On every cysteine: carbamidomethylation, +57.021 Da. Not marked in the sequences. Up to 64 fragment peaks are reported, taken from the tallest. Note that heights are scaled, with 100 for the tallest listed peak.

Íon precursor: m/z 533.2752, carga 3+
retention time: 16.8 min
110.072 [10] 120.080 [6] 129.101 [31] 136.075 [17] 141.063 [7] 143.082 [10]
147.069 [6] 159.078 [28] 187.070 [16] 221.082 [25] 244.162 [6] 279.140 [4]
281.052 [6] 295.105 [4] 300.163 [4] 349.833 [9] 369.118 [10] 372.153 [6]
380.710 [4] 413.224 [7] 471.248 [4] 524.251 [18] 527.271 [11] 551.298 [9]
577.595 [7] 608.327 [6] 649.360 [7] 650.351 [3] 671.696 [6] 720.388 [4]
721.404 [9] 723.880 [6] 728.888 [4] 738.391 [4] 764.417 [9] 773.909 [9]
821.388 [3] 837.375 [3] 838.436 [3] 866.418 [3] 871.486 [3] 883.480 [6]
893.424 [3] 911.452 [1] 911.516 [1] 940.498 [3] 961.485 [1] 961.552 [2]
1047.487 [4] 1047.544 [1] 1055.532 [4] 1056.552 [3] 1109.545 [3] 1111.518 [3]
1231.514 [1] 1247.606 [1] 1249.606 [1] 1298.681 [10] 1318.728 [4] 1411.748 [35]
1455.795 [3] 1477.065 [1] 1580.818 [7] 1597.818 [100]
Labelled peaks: y2 (244.162); y5 (649.360); y8 (1055.532); y10 (1298.681); y11 (1411.748); b2 (187.070); y1-H2O (129.101); y6-NH3++ (380.710); a2 (159.078); parent-H2O+++ (527.271); imm Y (136.075)
Assignment: DALDKYDKELYPK (highly likely, 90%)
Modifications: none
Precursor error: +0.1 ppm
Intensity explained: 31%
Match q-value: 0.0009
Precursor neutral mass: 1596.804 Da
Order not fixed by the main ion series: D1-A2, D4-K5, Y6-K8, E9-Y11, P12-K13

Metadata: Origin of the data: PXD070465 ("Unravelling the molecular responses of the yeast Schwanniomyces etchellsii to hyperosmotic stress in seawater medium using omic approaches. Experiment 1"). Sample conditions: organism: Schwanniomyces etchellsii; strain: CECT 11406; material: yeast cells. Digest: trypsin. Which instrument? TripleTOF 6600+.